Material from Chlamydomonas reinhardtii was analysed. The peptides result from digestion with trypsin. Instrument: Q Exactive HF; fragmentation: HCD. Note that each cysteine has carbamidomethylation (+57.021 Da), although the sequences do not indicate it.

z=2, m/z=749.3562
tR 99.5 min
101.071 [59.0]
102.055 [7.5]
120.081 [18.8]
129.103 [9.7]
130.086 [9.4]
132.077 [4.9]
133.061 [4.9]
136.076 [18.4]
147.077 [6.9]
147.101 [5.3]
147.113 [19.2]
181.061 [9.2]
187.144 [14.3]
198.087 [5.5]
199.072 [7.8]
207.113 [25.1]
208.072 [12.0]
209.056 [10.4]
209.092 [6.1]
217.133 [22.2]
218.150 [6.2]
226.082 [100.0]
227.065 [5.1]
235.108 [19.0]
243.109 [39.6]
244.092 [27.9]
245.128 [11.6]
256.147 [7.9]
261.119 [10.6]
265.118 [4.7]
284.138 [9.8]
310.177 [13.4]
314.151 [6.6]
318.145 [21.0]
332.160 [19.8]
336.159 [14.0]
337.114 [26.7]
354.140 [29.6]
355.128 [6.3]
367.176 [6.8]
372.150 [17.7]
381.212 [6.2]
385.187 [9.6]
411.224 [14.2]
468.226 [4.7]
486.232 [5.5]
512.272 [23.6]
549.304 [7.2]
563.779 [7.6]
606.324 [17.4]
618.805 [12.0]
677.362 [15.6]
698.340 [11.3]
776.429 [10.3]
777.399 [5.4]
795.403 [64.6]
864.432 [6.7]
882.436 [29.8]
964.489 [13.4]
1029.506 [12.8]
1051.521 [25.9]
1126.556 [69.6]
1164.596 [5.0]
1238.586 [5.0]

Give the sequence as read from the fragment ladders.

The precursor sits at m/z 749.3562 with charge 2+, so the neutral mass is 1496.698 Da.

y series, C-terminal end first, starting from the mass of water plus a proton (19.018):
y1 147.113: +128.095 = K
y2 310.177: +163.064 = Y
y3 411.224: +101.047 = T
y4 512.272: +101.048 = T
y6 795.403: +283.131 = a gap that fits P + W (order open)
y7 882.436: +87.033 = S
y8 1029.506: +147.070 = F
y9 1126.556: +97.050 = P
Remainder from the last y ion to MH+: 371.15 = a gap that this step does not resolve

b series | from N-terminus | start H+ (1.007):
b2 244.092: +243.085 = a gap that fits D + Q, or E + N, or G + W (order open)
b3 372.150: +128.058 = Q

Combined: {243.085}QPFS{283.131}TTYK. These steps give only the mass of each gap.

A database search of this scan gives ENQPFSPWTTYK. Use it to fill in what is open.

EN accounts for the 243.085 gap (calc. 243.086).
PW accounts for the 283.131 gap (calc. 283.132).
The peptide's calculated mass is 1496.694 Da.

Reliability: 99%
Marked peaks: 101.071 is Imm-Q, 102.055 is a1, 120.081 is Imm-F, 129.103 is y1-H2O, 130.086 is y1-NH3, 136.076 is Imm-Y, 147.113 is y1, 207.113 is internal-FS-CO, 217.133 is internal-PF-CO, 226.082 is b2-H2O, 227.065 is b2-NH3, 235.108 is internal-FS, 243.109 is internal-NQ, 244.092 is b2, 245.128 is internal-PF, 256.147 is internal-PW-CO, 265.118 is internal-TY, 284.138 is internal-PW, 310.177 is y2, 314.151 is internal-PFS-H2O, 332.160 is internal-PFS, 354.140 is b3-H2O, 355.128 is b3-NH3, 367.176 is internal-PWT-H2O, 372.150 is b3, 385.187 is internal-PWT, 411.224 is y3, 486.232 is internal-PWTT, 512.272 is y4, 563.779 is y9++, 618.805 is y10-H2O++, 777.399 is y6-H2O, 795.403 is y6, 864.432 is y7-H2O, 882.436 is y7, 1029.506 is y8, 1126.556 is y9